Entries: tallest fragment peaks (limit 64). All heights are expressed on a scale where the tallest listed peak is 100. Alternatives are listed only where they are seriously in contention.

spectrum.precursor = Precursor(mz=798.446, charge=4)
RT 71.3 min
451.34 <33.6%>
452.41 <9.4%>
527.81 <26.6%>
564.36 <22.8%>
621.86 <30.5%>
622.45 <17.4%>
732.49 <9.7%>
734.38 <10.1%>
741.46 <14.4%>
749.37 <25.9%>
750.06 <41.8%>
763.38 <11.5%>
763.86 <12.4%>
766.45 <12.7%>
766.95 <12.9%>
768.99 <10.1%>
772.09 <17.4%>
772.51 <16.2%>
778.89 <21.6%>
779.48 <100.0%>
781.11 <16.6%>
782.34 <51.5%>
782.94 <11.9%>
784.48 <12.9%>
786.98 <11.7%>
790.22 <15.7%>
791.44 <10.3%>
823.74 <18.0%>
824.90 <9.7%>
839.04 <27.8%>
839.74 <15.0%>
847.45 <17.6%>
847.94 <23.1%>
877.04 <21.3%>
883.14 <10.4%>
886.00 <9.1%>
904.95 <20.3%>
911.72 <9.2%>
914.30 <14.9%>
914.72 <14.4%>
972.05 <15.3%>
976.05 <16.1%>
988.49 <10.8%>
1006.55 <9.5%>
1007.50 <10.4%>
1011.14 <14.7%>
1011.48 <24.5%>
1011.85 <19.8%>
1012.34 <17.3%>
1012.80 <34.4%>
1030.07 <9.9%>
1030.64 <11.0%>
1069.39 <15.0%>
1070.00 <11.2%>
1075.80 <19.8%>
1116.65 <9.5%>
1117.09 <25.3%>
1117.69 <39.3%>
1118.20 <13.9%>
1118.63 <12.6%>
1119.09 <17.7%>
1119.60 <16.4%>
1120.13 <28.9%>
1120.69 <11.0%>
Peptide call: (+304.21)-AK(+304.21)MDAEQDPNVQVDHLNLLK(+304.21) (0.90)
Modifications: a TMTpro tag on the N-terminus, a TMTpro tag on K2 and a TMTpro tag on K20
Theoretical neutral mass: 3189.7638 Da
Share of listed intensity explained: 13%
Bonds covered: 5 of 19
Protein: Nucleobindin-1 (NUCB1, Q02818)
Organism: Homo sapiens
Observed mass: 3189.755 Da
Annotated peaks:
- 451.34: y1+
- 452.41: y1+ isotope
- 564.36: y2+
- 847.45: y12++
- 1069.39: y16++
- 1075.80: b14++
- 1117.69: y17-H2O++

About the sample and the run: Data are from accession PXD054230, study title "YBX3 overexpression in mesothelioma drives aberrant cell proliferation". The sample originates from Homo sapiens. The study examines changes in RNA-binding proteins in malignant pleural mesothelioma using orthogonal organic phase separation (OOPS). Interfaces (RNA-bound proteins) and inputs (total proteome) of three patient-derived mesothelioma cell lines and healthy primary control cells grown under standard conditions were TMT-multiplexed and analysed, with each deposited result covering all cell lines. Sample conditions: material: cultured cells; mixed conditions: mesothelioma patient-derived cell lines 7T, 8T, 13T and healthy primary control cells. The proteins had been digested by trypsin. Mass spectrometer Orbitrap Fusion Lumos, fragmentation CID. Fragment m/z values are accurate only to about 0.5.